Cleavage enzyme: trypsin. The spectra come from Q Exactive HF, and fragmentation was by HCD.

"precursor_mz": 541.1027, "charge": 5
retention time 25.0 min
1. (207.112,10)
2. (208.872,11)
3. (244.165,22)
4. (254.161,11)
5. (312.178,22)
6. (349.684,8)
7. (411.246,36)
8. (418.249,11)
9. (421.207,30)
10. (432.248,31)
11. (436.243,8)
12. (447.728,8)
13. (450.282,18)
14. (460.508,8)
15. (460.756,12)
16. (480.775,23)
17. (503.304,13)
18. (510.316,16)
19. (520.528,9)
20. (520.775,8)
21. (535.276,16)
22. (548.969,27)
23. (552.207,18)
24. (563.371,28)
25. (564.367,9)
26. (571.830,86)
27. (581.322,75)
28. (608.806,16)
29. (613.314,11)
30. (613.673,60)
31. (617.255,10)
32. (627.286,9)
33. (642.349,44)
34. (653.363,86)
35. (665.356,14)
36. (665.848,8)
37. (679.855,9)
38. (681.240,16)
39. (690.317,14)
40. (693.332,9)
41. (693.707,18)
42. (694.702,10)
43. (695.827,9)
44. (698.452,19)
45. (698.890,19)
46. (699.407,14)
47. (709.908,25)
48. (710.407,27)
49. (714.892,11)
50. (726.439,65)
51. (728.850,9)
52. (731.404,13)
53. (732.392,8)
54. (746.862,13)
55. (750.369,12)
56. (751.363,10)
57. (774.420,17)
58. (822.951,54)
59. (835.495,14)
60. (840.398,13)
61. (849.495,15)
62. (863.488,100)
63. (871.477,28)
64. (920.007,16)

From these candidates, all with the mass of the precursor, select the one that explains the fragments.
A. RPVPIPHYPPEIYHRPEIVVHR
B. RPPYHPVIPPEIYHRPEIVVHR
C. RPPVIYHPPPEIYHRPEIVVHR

It is C, RPPVIYHPPPEIYHRPEIVVHR.

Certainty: 99%
What each peak is: 254.161: b2; 312.178: y2; 411.246: y3; 421.207: internal-PPPE; 432.248: b7 2+; 450.282: b4; 480.775: b8 2+; 503.304: y8 2+; 510.316: y4; 548.969: y13 3+; 563.371: b5; 571.830: y9 2+; 581.322: y14 3+; 613.673: y15 3+; 642.349: b11 2+; 653.363: y10 2+; 693.707: b17 3+; 698.890: b12 2+; 709.908: y11 2+; 710.407: y11 2+ isotope; 731.404: b18 3+; 774.420: y12 2+; 822.951: y13 2+; 835.495: a7; 849.495: y7; 863.488: b7; 871.477: y14 2+; 920.007: y15 2+